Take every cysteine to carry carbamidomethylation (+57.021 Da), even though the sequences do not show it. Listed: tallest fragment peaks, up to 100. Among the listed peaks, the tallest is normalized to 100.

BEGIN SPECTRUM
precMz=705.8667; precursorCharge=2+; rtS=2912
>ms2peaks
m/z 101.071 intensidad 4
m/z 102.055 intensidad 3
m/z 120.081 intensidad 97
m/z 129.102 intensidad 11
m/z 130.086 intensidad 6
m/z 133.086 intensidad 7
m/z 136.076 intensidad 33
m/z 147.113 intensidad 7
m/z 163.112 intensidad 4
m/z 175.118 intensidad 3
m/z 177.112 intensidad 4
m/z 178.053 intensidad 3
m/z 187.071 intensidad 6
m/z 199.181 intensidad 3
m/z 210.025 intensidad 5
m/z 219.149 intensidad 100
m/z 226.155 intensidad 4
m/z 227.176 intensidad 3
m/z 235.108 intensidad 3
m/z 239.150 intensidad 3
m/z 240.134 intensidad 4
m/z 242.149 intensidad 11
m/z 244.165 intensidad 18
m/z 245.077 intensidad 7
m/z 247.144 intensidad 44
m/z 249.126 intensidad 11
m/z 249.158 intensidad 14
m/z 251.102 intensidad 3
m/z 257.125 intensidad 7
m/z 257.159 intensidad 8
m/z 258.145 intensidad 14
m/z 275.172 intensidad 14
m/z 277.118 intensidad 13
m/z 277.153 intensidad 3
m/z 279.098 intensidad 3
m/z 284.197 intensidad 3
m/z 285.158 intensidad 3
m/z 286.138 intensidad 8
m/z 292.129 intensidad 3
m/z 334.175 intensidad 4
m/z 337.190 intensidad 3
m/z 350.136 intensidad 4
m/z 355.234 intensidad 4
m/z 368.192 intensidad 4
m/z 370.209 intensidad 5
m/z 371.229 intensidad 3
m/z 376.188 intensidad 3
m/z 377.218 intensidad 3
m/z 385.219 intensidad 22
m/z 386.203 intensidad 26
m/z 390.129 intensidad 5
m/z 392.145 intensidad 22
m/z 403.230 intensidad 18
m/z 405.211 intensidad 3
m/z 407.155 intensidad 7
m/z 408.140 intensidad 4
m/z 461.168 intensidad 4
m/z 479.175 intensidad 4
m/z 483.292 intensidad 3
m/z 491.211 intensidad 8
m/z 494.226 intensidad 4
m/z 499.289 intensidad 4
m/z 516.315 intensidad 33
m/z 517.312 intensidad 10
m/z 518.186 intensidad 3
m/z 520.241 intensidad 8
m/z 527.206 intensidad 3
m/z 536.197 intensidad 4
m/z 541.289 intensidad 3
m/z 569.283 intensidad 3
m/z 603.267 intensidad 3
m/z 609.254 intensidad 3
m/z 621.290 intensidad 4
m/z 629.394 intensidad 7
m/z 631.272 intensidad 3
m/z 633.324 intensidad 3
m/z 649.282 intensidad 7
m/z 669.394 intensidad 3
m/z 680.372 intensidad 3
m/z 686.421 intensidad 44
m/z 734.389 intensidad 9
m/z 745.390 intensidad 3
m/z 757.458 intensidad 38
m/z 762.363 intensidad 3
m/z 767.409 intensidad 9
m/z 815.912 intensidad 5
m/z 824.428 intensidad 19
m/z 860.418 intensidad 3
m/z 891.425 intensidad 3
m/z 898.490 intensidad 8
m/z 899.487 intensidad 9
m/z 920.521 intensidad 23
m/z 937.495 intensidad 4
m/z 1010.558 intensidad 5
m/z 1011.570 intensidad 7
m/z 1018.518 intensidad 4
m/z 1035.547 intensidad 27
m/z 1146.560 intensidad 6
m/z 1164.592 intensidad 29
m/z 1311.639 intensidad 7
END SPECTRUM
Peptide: VFEDYAGIIQQK, probability 99%
Error: -0.2 ppm; Explained intensity: 73%; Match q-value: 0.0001; Residues whose order the peaks leave open: V1-F2
Assignments: 219.149 a2; 120.081 immonium F; 686.421 y6; 247.144 b2; 757.458 y7; 516.315 y4; 136.076 immonium Y; 1164.592 y10; 1035.547 y9; 386.203 y3-NH3; 920.521 y8; 392.145 internal FED; 385.219 y3-H2O; 403.230 y3; 258.145 y2-NH3; 275.172 y2; 277.118 internal FE; 242.149 internal IQ; 129.102 y1-H2O; 257.159 y2-H2O; 491.211 b4; 245.077 internal ED; 407.155 internal DYAG; 147.113 y1; 629.394 y5; 257.125 internal QQ; 130.086 y1-NH3; 370.209 internal IQQ; 390.129 internal EDY-H2O; 1018.518 y9-NH3; 355.234 internal IIQ; 101.071 immonium Q; 350.136 internal DYA; 479.175 internal EDYA; 408.140 internal EDY; 499.289 y4-NH3; 279.098 internal DY; 376.188 b3; 251.102 internal DY-CO; 235.108 internal YA; 284.197 internal GII; 199.181 internal II-CO; 669.394 y6-NH3; 405.211 internal YAGI; 483.292 internal IIQQ; 102.055 immonium E; 292.129 internal YAG; 227.176 internal II
Further peaks fit a co-eluting peptide: FDKGCVIAADTLGSYGTLAR, 3+, precursor 705.69. Ions: 175.118 y1; 517.312 y5; 680.372 y6; 767.409 y7; 824.428 y8

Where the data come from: Digestion protease: trypsin. Precursors were fragmented using HCD; instrument: Q Exactive.